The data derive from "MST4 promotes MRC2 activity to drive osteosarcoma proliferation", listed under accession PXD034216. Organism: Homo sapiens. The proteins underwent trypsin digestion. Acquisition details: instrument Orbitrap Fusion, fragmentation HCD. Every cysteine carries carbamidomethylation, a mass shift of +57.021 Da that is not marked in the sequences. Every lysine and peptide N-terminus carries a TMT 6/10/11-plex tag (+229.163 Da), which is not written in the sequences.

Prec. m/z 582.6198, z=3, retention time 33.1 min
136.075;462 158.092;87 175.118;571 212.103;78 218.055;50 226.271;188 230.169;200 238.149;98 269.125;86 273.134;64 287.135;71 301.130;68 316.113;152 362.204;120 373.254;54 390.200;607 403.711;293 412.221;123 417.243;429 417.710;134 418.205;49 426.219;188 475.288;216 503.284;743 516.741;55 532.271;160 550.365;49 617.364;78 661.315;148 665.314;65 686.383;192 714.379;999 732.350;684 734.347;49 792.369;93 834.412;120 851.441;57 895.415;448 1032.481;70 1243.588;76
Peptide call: CIPNHYAEDLER
Probability: 99%
Molecular formula: C72[13C]4H117N20[15N]O24S; Theoretical neutral mass: 1744.8406 Da; Explained intensity: 85%; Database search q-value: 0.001; Precursor neutral mass: 1744.838 Da; Specificity: one end was not made by the enzyme; Order taken from the database: P3-N4, L10-E11
Peak assignments: 714.379 = b4; 503.284 = b2; 732.350 = y6; 390.200 = b1; 175.118 = y1; 136.075 = imm Y; 895.415 = y7; 417.243 = y3; 475.288 = a2; 230.169 = cleaved tag; 686.383 = a4; 426.219 = b5^2; 532.271 = y4; 316.113 = int(AED); 661.315 = y5; 417.710 = b5-17^2; 362.204 = a1; 834.412 = b5-17; 158.092 = y1-17; 212.103 = int(PN); 287.135 = y2-17; 1032.481 = y8; 301.130 = int(HY); 665.314 = b9^2; 273.134 = int(HY-28); 851.441 = b5; 516.741 = y8^2